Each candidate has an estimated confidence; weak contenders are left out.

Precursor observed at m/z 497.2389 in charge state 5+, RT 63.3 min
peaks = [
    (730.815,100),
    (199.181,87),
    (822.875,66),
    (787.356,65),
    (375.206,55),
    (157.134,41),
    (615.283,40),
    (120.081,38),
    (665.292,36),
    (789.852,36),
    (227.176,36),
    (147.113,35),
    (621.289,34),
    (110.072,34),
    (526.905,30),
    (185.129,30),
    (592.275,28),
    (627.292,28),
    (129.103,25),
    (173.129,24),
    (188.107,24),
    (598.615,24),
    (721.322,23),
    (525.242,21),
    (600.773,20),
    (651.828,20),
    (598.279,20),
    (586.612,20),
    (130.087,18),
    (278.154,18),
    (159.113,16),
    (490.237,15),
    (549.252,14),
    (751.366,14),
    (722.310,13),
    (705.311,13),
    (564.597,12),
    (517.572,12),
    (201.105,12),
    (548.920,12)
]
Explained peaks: 147.11 [y1 +K], 278.15 [y2 +M], 375.21 [y3 +P], 188.11 [y3^2+], 490.24 [y4 +D], 721.32 [b12^2+], 789.85 [b13^2+ +H], 526.91 [b13^3+], 564.60 [b14^3+ +L], 598.28 [b15^3+ +T], 627.29 [b16^3+ +S], 129.10 [y1-H2O], 130.09 [y1-NH3], 110.07 [imm. H], 120.08 [imm. F], 598.62 [b15^3+ isotope]
What it could be:
1) SYRGDREAFEETHLTSLDPMK, highly likely, 90%
PTMs: none
Molecular formula: C106H164N30O37S
Precursor mass error: -0.5 ppm
Bond coverage: 9 of 20
From protein: Pyridoxine-5'-phosphate oxidase (Pnpo, Q91XF0)
Protein positions: 40-60
Protein's organism: Mus musculus

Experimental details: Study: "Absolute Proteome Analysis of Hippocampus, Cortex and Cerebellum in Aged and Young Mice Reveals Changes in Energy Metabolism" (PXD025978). Biological source: Mus musculus. Conditions of this sample: strain: C57BL/10J; extract: SDS lysate, MED FASP LysC and trypsin digest. The sample was digested using trypsin. Acquired on Q Exactive HF with HCD.